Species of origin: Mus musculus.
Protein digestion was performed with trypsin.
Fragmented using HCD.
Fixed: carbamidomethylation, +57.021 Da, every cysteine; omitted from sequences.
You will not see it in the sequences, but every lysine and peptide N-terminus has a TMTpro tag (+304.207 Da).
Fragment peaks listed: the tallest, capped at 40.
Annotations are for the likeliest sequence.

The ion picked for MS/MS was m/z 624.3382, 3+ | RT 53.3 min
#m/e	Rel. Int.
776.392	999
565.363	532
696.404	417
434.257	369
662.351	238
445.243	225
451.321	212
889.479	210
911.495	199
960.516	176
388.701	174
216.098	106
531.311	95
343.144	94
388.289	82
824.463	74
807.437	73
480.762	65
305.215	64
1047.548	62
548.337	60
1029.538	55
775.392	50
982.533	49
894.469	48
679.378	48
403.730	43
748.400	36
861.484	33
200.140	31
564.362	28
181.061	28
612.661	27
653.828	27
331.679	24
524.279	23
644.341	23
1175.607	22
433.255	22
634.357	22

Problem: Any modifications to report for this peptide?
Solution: No modification to report.

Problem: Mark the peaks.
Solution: 216.098 [int SQ] | 305.215 [tag ion] | 343.144 [int PMN] | 434.257 [b1] | 451.321 [y1] | 531.311 [b2] | 548.337 [y2-17] | 565.363 [y2] | 634.357 [a3] | 644.341 [b3-18] | 662.351 [b3] | 679.378 [y3-17] | 696.404 [y3] | 748.400 [a4] | 776.392 [b4] | 807.437 [y4-17] | 824.463 [y4] | 861.484 [a5] | 889.479 [b5] | 894.469 [y5-17] | 911.495 [y5] | 960.516 [b6] | 982.533 [y6] | 1029.538 [b7-18] | 1047.548 [b7] | 1175.607 [b8]

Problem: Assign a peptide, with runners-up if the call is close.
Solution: EPMNLASQMNK, secure

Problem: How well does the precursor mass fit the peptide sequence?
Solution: Calculated m/z 624.3385 implies an error of -0.5 ppm.

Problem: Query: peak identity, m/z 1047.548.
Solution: m/z: 1047.548 | Ion: b7 | Description: the first 7 residues (EPMNLAS), charge 1+

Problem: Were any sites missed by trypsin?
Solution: No missed cleavages.

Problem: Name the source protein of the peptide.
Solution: Protein SCAI (Scai, Q8C8N2), residues 307 to 317.